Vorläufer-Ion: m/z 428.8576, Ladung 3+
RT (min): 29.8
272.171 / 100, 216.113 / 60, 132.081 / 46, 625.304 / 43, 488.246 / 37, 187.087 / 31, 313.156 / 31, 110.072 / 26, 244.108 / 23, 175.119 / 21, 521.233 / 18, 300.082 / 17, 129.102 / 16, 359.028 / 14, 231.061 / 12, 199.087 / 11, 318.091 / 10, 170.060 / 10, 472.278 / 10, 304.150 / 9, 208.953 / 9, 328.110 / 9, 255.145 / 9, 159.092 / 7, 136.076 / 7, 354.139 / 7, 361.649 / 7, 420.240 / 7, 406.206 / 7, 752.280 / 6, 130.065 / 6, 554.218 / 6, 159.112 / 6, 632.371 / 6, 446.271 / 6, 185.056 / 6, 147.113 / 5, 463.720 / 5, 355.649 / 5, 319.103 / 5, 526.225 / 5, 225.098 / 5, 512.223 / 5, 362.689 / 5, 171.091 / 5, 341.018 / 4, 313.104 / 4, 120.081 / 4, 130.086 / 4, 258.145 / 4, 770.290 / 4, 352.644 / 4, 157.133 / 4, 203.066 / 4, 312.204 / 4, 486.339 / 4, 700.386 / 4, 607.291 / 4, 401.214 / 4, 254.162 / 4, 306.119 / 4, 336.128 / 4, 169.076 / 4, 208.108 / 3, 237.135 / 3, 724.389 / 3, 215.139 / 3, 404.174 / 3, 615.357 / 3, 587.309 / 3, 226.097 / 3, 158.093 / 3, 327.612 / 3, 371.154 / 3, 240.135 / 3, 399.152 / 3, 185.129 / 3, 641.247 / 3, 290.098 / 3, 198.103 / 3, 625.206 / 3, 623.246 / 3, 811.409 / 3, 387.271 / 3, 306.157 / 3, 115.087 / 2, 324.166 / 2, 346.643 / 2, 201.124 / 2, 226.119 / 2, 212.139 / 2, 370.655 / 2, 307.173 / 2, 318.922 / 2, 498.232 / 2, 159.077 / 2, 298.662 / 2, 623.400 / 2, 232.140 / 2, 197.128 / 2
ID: GWDDSVHSEPR (99%)
Modified residues: none
Calculated mass: 1283.5531 Da
Precursor error: -1.6 ppm
Matched intensity: 57%
Bonds covered: 9 of 10
From protein: Multiple epidermal growth factor-like domains protein 8 (MEGF8, Q7Z7M0)
Neutral mass: 1283.551 Da
Peak labels: imm H at 110.072; y1-17 at 158.093; imm W at 159.092; y1 at 175.119; int(DS-18) at 185.056; int(DS) at 203.066; a2 at 216.113; int(HS) at 225.098; b2-18 at 226.097; int(DD) at 231.061; int(VH) at 237.135; b2 at 244.108; y2-18 at 254.162; y2-17 at 255.145; y2 at 272.171; int(DDS-18) at 300.082; y5-18^2 at 304.150; int(SVH-18) at 306.157; y5^2 at 313.156; int(DDS) at 318.091; int(SVH) at 324.166; int(HSE-18) at 336.128; int(HSE) at 354.139; y6^2 at 362.689; y3 at 401.214; y7^2 at 406.206; y8^2 at 463.720; y4 at 488.246; y9-18^2 at 512.223; y9^2 at 521.233; y5-18 at 607.291; y5 at 625.304; y7 at 811.409

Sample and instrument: Species sampled: Homo sapiens. Protease: trypsin. Fragmentation was carried out by HCD.